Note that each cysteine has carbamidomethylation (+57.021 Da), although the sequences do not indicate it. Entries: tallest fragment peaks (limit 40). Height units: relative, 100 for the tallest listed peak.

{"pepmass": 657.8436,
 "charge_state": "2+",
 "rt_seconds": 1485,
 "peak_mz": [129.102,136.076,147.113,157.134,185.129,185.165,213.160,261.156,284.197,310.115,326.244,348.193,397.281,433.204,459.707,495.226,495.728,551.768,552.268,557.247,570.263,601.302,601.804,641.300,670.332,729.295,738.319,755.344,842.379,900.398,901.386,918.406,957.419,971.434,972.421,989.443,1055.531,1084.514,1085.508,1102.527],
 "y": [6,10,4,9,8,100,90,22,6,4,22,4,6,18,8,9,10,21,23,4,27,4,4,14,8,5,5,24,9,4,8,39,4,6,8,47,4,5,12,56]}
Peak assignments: 147.11 -> y1, 261.16 -> y2, 433.20 -> y4, 570.26 -> y5, 641.30 -> y6, 755.34 -> y7, 918.41 -> y8, 459.71 -> y8 2+, 989.44 -> y9, 495.23 -> y9 2+, 1102.53 -> y10, 551.77 -> y10 2+, 601.30 -> y11 2+, 213.16 -> b2, 326.24 -> b3, 397.28 -> b4, 129.10 -> y1-H2O, 738.32 -> y7-NH3, 900.40 -> y8-H2O, 901.39 -> y8-NH3, 971.43 -> y9-H2O, 972.42 -> y9-NH3, 1084.51 -> y10-H2O, 1085.51 -> y10-NH3, 185.17 -> a2, 157.13 -> internal-LA-CO, 185.13 -> internal-LA, 284.20 -> internal-VLA, 310.12 -> internal-HGD, 348.19 -> internal-LAY, 136.08 -> imm Y, 495.73 -> y9 2+ isotope, 552.27 -> y10 2+ isotope, 601.80 -> y11 2+ isotope
Proposed peptide: LVLAYNAHGDNK
Est. probability: 0.99
Modifications: none
Molecular formula: C58H91N17O18
Calculated mass: 1313.6728 Da
Error: -0.1 ppm
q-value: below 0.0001
Observed mass: 1313.673 Da
Stretches of unproven order: G9-D10

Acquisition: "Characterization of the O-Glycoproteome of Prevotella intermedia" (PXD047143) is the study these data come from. The analysed material came from Prevotella intermedia ATCC 25611 = DSM 20706. Sample details: strain: ATCC 25611. enzyme=trypsin. Acquisition instrument: Orbitrap Fusion Lumos.